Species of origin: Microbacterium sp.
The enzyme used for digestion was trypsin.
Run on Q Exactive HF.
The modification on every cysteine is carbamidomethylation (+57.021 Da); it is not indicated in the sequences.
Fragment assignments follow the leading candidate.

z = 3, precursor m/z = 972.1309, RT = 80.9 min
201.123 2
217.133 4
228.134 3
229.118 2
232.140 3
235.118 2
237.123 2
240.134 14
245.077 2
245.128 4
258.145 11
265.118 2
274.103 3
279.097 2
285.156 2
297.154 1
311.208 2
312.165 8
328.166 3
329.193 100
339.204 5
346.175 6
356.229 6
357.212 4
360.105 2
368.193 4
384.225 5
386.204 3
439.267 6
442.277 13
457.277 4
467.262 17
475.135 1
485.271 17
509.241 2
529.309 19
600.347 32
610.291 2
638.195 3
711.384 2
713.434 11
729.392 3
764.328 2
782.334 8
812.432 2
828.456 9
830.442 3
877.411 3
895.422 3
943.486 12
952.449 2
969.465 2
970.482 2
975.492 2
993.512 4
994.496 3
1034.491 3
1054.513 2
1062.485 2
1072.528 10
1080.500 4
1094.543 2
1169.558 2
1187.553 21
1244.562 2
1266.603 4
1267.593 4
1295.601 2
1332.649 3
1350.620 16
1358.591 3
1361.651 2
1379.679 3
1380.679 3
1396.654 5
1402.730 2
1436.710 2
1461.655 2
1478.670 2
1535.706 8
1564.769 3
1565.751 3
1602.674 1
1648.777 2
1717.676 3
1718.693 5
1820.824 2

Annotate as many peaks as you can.
232.140 y2, 329.193 y3, 442.277 y4, 529.309 y5, 600.347 y6, 713.434 y7, 828.456 y8, 943.486 y9, 1072.528 y10, 1187.553 y11, 1350.620 y12, 1478.670 y13, 1535.706 y14, 1648.777 y15, 1820.824 y17, 258.145 b2, 386.204 b4, 485.271 b5, 729.392 b7, 830.442 b8, 993.512 b9, 1094.543 b10, 1266.603 b12, 1379.679 b13, 1436.710 b14, 1564.769 b15, 312.165 y3-NH3, 1054.513 y10-H2O, 1169.558 y11-H2O, 1461.655 y13-NH3, 952.449 y18-H2O 2+, 240.134 b2-H2O, 297.154 b3-H2O, 368.193 b4-H2O, 467.262 b5-H2O, 711.384 b7-H2O, 812.432 b8-H2O, 975.492 b9-H2O, 457.277 a5, 201.123 int. SI, 217.133 int. PF-CO, 228.134 int. GAV, 229.118 int. DL, 237.123 int. TY-CO, 245.077 int. DE, 245.128 int. PF, 265.118 int. TY, 274.103 int. TGD, 279.097 int. YD, 328.166 int. PFT-H2O, 346.175 int. PFT, 356.229 int. KGAV, 360.105 int. DED, 509.241 int. PFTY, 610.291 int. PFTYT, 1380.679 b13 isotope

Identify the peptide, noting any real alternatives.
EKGAVPFTYTGDLGQYDEDDIASIPGR
Confidence: confident

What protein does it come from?
Argininosuccinate synthase (argG, A0ACD4B6H0, Microbacterium maritypicum), residues 33 to 59.

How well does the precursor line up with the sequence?
The calculated m/z is 972.1296, so the error is +1.4 ppm.

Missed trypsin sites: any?
1 missed: after K2.

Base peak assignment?
m/z 329.193, ion y3, the last 3 residues (PGR), charge 1+.